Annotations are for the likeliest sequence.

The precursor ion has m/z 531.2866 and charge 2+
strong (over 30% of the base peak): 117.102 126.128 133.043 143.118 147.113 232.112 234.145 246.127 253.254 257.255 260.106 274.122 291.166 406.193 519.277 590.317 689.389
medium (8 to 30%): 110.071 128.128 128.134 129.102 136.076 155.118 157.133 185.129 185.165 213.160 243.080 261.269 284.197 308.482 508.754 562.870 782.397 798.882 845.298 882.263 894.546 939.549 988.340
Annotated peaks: 147.113 = y(1) +K, 234.145 = y(2) +S, 291.166 = y(3) +G, 406.193 = y(4) +D, 519.277 = y(5) +I, 590.317 = y(6) +A, 689.389 = y(7) +V, 260.106 = b(2) +VC[+57.0215], 129.102 = y(1)-18, 232.112 = a(2), 284.197 = internal LVA, 133.043 = imm C(cam)
Rank 1: VC[+57.0215]LVAIDGSK
P(correct): 0.99
Not ruled out: nothing close
Elemental formula: C45H80N12O15S | Backbone bonds with an ion: 8 of 9 | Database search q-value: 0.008 | Protein match: UspA domain-containing protein (MGAL_10B078756, A0A8B6DM95) | Position in protein: 11-20 | Protein's organism: Mytilus galloprovincialis | Order not shown by the fragments: V1-C2

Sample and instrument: The sample was taken from Mytilus galloprovincialis. Proteolysis was carried out with trypsin. Instrument = LTQ Orbitrap Elite.